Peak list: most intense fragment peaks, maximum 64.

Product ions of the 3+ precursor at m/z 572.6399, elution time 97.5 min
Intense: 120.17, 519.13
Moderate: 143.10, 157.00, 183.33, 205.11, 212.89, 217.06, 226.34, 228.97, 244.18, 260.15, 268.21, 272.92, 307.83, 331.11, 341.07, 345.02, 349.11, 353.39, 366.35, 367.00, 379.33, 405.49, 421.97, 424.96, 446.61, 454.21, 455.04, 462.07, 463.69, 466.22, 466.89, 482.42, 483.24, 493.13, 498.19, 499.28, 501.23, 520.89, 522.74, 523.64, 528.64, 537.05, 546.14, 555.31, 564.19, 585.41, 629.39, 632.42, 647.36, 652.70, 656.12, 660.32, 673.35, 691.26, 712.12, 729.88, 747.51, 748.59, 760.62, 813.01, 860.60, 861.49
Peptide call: AAEPLGIGFLDLGMSPK (99%)
PTMs: none
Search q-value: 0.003
Observed mass: 1714.898 Da
Ion assignments:
- y2, 244.18
- y3, 331.11
- y4, 462.07
- y5, 519.13
- y6, 632.42
- y7, 747.51
- y8, 860.60
- b2, 143.10
- b5, 482.42
- y5-H2O, 501.23
- Imm-F, 120.17
- y7 M+1, 748.59

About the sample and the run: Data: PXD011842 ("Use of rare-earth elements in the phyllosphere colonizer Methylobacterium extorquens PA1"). Organism: Methylorubrum extorquens PA1. Sample conditions: strain: PA1; material: bacterial cells. enzyme=trypsin. Spectra were acquired by HCD fragmentation; the instrument was Orbitrap Fusion. Fragment m/z values are accurate only to about 0.5.